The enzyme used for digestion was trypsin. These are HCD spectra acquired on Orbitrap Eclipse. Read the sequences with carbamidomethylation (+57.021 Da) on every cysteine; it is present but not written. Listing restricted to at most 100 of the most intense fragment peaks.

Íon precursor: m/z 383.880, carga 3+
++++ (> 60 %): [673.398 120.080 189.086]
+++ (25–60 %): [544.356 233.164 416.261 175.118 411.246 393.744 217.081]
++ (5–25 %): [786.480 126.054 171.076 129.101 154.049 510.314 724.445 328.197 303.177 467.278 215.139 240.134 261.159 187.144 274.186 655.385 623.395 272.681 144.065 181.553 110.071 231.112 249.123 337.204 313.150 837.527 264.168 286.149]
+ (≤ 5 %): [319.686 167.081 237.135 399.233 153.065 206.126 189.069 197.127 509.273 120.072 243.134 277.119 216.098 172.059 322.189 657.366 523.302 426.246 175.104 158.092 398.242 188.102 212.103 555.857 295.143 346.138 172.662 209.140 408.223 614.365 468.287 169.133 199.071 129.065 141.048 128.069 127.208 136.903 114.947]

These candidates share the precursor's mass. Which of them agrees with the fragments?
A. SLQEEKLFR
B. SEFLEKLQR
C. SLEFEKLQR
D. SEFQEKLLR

B - SEFLEKLQR. Matches among the b and y ions: 2 for A, 11 for B, 7 for C and 5 for D.

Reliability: 99%
Annotated peaks:
* 120.080 = imm(F)
* 158.092 = y1-NH3
* 175.118 = y1
* 189.086 = a2
* 199.071 = b2-H2O
* 215.139 = int. LE-CO
* 217.081 = b2
* 233.164 = int. FL-CO
* 243.134 = int. LE
* 249.123 = int. EF-CO
* 261.159 = int. FL
* 264.168 = y4-NH3(2+)
* 272.681 = y4(2+)
* 277.119 = int. EF
* 286.149 = y2-NH3
* 303.177 = y2
* 328.197 = y5-H2O(2+)
* 337.204 = y5(2+)
* 346.138 = b3-H2O
* 393.744 = y6(2+)
* 399.233 = y3-NH3
* 416.261 = y3
* 467.278 = y7(2+)
* 544.356 = y4
* 655.385 = y5-H2O
* 673.398 = y5
* 786.480 = y6